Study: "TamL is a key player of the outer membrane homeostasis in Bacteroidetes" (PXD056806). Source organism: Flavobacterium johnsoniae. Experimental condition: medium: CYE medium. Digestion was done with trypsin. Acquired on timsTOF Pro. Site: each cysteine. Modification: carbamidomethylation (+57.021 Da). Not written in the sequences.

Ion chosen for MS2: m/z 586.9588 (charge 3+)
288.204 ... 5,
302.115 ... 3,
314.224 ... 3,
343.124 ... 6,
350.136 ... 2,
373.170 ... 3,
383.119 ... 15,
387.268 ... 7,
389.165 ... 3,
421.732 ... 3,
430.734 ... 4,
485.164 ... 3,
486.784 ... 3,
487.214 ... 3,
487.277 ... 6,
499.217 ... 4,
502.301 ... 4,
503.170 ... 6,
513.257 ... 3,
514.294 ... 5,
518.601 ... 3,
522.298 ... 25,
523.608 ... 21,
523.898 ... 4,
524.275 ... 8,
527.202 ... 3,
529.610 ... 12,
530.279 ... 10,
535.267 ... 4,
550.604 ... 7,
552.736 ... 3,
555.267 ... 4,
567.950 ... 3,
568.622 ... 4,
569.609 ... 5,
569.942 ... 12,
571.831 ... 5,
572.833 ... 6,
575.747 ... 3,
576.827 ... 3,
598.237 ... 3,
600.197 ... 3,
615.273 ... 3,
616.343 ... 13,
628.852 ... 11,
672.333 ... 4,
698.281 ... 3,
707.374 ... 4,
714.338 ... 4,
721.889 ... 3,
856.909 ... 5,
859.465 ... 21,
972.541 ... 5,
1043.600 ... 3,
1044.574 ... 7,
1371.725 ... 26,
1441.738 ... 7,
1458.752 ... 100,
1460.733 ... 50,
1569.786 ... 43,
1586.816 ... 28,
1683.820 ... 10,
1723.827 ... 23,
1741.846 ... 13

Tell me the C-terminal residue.
It is arginine (R).

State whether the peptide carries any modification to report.
Negative.

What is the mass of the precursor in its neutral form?
1757.855 Da, the result of (m/z minus 1.00728) times 3.

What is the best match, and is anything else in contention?
GDQSDNVALKDNDVIR
Match probability: 99%

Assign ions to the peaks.
288.204 y2, 387.268 y3, 502.301 y4, 616.343 y5, 859.465 y7, 972.541 y8, 486.784 y8^2+, 1043.600 y9, 522.298 y9^2+, 571.831 y10^2+, 628.852 y11^2+, 1371.725 y12, 1458.752 y13, 1586.816 y14, 529.610 y14^3+, 567.950 y15^3+, 503.170 b5, 714.338 y6-NH3, 1441.738 y13-NH3, 1569.786 y14-NH3, 1683.820 y15-H2O, 485.164 b5-H2O, 600.197 b6-NH3, 698.281 b7-H2O